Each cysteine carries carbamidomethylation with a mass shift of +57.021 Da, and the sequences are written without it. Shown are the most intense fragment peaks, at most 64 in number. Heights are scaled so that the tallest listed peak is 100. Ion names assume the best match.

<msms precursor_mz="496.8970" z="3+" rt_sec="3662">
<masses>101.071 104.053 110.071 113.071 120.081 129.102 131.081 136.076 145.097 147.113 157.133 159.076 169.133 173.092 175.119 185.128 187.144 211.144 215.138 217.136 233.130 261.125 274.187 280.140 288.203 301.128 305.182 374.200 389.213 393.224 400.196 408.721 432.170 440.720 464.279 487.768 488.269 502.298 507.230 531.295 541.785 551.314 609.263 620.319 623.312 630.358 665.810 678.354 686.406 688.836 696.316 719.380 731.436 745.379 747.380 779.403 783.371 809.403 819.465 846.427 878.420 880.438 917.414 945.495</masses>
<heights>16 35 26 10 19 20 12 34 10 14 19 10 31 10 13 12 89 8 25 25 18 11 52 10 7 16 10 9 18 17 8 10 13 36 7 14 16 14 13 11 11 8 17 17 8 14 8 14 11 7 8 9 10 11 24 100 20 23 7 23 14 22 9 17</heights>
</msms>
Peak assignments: 147.11 is y1, 305.18 is y3, 609.26 is y10(2+), 665.81 is y11(2+), 159.08 is b2, 129.10 is y1-18, 131.08 is a2, 104.05 is immonium M, 110.07 is immonium H
Candidate: GTLMDVHEWDTGK
Assignment confidence: 0.90
Modifications: none
Theoretical neutral mass: 1487.6715 Da
Intensity explained: 13%
Residues whose order the peaks leave open: G1-T2, M4-D10, T11-G12
Probably co-isolated: LMYHVTDGALDVR, 3+, precursor 497.25. Ions: 175.12 is y1, 274.19 is y2, 389.21 is y3, 502.30 is y4, 630.36 is y6, 745.38 is y7, 846.43 is y8, 917.41 is b8, 945.50 is y9

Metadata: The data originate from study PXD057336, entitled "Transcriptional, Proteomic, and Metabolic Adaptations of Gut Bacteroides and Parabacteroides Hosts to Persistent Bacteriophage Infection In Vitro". Protease for the digest: trypsin. Which instrument and fragmentation? Orbitrap Exploris 480 and HCD.